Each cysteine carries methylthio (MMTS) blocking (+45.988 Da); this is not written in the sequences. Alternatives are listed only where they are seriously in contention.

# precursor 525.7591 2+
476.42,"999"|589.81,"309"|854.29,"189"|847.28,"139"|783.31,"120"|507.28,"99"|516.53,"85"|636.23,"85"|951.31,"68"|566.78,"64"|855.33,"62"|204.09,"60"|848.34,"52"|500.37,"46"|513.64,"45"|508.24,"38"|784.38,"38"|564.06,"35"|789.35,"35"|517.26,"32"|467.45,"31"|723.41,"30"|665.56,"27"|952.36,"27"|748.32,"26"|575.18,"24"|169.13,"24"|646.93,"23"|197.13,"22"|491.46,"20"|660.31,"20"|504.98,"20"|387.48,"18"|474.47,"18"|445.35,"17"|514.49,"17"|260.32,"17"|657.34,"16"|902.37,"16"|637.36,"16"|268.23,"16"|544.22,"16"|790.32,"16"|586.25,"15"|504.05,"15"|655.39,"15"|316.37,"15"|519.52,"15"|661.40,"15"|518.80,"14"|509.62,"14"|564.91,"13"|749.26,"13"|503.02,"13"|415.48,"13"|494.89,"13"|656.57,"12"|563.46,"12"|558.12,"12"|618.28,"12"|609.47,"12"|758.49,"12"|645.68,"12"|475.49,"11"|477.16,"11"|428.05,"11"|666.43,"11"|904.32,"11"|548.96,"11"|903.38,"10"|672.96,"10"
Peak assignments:
204.09: y(2) +GK
507.28: y(5) +TSD
636.23: y(6) +E
783.31: y(7) +F
854.29: y(8) +A
951.31: y(9) +P
476.42: y(9)^2+
197.13: b(2) +VP
847.28: b(8)
169.13: a(2)
516.53: parent-H2O^2+
508.24: y(5) 13C
637.36: y(6) 13C
784.38: y(7) 13C
848.34: b(8) 13C
855.33: y(8) 13C
952.36: y(9) 13C
Suggested sequence: VPAFETSDGK
Confidence: almost certain
Mass error: +0.7 ppm; Explained intensity: 62%; Backbone bonds with an ion: 6 of 9; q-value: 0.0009; From protein: Elongation factor 1-gamma (BEMITA_LOCUS7125, A0A9P0ABE7); Position in protein: 55-64; Precursor neutral mass: 1049.504 Da

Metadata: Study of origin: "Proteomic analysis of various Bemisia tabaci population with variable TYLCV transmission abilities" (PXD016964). Sample from Bemisia tabaci. The sample was digested using trypsin. The data come from LTQ Orbitrap Velos. MS2 resolution: low (0.5 m/z tolerance).